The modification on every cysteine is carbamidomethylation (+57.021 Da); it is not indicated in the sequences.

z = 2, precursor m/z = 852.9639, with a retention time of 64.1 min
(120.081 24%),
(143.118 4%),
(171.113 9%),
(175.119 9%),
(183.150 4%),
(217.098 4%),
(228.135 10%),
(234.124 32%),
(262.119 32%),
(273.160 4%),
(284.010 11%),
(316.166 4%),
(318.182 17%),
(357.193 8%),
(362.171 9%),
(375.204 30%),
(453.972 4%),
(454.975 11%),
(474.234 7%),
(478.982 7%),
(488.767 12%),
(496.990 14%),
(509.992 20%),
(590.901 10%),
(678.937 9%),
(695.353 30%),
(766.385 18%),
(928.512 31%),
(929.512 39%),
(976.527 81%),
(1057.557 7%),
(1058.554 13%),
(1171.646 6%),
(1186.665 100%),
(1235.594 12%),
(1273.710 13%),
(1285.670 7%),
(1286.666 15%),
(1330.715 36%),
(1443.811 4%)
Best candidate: NFLGSPLPLAPEFFR
Certainty: very strong, 99%
Other possibilities: nothing close
Chemical formula: C83H121N19O20 | Theoretical neutral mass: 1703.9035 Da | Mass error: +5.7 ppm | Organism: Homo sapiens | Observed mass: 1703.913 Da | Residues whose order the peaks leave open: N1-F2, G4-S5, P6-L7, P8-L9, P11-F14
What each peak is: y10 at 1186.665, y8 at 976.527, y12 at 1330.715, a2 at 234.124, b2 at 262.119, y5 at 695.353, b3 at 375.204, imm(F) at 120.081, y6 at 766.385, FLG internal at 318.182, y8(2+) at 488.767, LG internal at 171.113, y1 at 175.119, b3-18 at 357.193, LG-28 internal at 143.118, y13 at 1443.811

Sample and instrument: Organism: Homo sapiens. Proteins were digested with trypsin. Fragmentation = HCD.